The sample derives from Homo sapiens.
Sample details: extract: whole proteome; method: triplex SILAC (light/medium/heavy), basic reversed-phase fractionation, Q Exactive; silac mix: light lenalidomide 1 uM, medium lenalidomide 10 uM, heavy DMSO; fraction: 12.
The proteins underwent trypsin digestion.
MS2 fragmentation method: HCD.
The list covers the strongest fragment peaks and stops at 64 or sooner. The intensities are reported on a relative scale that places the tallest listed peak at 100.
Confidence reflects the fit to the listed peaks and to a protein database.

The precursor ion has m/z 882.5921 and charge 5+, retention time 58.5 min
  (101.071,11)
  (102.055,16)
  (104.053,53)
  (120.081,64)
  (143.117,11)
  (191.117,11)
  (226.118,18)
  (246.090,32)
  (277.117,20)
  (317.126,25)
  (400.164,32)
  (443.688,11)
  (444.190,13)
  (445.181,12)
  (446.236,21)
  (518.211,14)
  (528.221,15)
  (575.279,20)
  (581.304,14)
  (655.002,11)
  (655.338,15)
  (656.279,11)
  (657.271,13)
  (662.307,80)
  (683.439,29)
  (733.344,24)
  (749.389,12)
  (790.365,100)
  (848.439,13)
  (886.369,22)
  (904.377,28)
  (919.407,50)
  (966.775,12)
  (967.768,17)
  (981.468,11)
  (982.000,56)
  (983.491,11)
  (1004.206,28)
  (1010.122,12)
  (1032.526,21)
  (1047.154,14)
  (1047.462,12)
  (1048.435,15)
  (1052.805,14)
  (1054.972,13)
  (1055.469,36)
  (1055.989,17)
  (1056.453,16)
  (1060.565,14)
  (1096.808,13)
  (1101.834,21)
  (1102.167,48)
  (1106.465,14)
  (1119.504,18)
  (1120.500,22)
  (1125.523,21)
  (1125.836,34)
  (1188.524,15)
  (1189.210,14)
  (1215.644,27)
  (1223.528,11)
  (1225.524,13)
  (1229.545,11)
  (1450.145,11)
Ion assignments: 446.24 [y4], 575.28 [y5], 662.31 [y6], 733.34 [y7], 790.37 [y8], 919.41 [y9], 1048.44 [y10], 966.78 [y26+++], 1052.81 [y28+++], 1101.83 [y29+++], 1125.52 [y30+++], 246.09 [b2], 317.13 [b3], 445.18 [b4], 904.38 [b9], 1106.47 [b11], 1047.46 [b19++], 1010.12 [b27+++], 657.27 [b6-H2O], 886.37 [b9-H2O], 277.12 [int(FE)], 101.07 [Q immonium], 102.06 [E immonium], 104.05 [M immonium], 120.08 [F immonium], 1102.17 [y29+++ M+1]
Top candidate: MNAQETATGMAFEEPIDEKKFEKTEDGGEFEEGASENNAK
ID confidence: highly likely, 90%
Not ruled out: nothing close
Modified residues: none
Mass error: -0.7 ppm
Bonds covered: 17 of 39
Taxon: Homo sapiens
Neutral mass: 4407.924 Da